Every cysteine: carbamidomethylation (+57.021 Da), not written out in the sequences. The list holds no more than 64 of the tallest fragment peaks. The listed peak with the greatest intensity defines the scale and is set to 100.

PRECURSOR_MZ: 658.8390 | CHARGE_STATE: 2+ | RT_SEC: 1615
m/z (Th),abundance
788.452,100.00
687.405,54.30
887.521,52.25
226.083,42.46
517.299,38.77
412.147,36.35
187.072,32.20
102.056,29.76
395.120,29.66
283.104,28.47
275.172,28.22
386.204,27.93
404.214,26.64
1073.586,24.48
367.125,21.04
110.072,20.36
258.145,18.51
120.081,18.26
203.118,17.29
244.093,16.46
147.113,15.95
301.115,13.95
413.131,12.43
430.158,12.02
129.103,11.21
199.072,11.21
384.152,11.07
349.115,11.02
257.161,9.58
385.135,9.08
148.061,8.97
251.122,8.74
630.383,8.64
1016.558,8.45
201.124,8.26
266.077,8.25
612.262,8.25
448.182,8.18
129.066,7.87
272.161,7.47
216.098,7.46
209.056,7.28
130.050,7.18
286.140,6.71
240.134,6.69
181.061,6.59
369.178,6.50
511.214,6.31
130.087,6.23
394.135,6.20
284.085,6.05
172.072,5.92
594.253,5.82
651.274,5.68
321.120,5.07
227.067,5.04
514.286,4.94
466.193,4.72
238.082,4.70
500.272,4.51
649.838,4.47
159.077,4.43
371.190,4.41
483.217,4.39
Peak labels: 147.113 y_1 | 275.172 y_2 | 404.214 y_3 | 517.299 y_4 | 630.383 y_5 | 687.405 y_6 | 788.452 y_7 | 887.521 y_8 | 1016.558 y_9 | 1073.586 y_10 | 244.093 b_2 | 301.115 b_3 | 430.158 b_4 | 129.103 y_1-H2O | 130.087 y_1-NH3 | 257.161 y_2-H2O | 258.145 y_2-NH3 | 386.204 y_3-H2O | 500.272 y_4-NH3 | 226.083 b_2-H2O | 227.067 b_2-NH3 | 283.104 b_3-H2O | 284.085 b_3-NH3 | 412.147 b_4-H2O | 413.131 b_4-NH3 | 511.214 b_5-H2O | 612.262 b_6-H2O | 102.056 a_1 | 216.098 a_2 | 649.838 precursor-H2O²⁺ | 159.077 TG internal | 172.072 NG internal | 187.072 GE internal | 201.124 VT internal | 272.161 TGI internal | 286.140 GEV internal | 371.190 IEQ internal
Call: ENGEVTGIIEQK [very strong, 99%]
Modifications: none; Formula: C55H93N15O22; Precursor mass error: +1.1 ppm; Matched intensity: 73%; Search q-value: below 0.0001; Protein: Bifunctional protein GlmU (glmU, Q7NA96); Position in protein: 145-156; Species: Photorhabdus laumondii; Observed mass: 1315.663 Da; Order not shown by the fragments: E1-N2

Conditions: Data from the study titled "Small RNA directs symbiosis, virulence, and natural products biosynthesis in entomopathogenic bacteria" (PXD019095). The biological material was derived from Photorhabdus laumondii. Proteolytic enzyme: trypsin. What were the spectra measured on? Q Exactive.